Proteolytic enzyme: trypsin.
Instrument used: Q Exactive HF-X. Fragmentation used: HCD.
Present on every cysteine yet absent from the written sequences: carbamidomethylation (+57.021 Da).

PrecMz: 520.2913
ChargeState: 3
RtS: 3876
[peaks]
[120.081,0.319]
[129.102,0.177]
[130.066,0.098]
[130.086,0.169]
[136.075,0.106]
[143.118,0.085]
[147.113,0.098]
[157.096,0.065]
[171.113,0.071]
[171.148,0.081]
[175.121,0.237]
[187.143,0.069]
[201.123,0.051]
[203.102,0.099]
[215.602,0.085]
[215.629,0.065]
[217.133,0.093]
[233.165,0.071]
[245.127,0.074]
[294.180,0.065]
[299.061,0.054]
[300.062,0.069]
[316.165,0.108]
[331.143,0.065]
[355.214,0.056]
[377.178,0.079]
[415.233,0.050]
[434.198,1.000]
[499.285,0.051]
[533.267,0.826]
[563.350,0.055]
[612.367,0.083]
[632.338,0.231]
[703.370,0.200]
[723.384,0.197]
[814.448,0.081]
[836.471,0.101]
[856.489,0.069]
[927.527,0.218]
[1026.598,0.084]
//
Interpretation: IKEQLPFAVVGSDR - 0.99
Molecular formula: C70H115N19O21 | Precursor error: +0.4 ppm | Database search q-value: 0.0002 | Order not shown by the fragments: K2-Q4, S12-D13
Peak assignments:
120.081 → imm. F
129.102 → int VG-CO
143.118 → int AV-CO
157.096 → int VG
171.113 → int AV
175.121 → y1
217.133 → int PF-CO
245.127 → int PF
316.165 → int PFA
355.214 → b6++
377.178 → y3
415.233 → int PFAV
434.198 → y4
499.285 → b4
533.267 → y5
612.367 → b5
632.338 → y6
703.370 → y7
723.384 → y13++
856.489 → b7
927.527 → b8
1026.598 → b9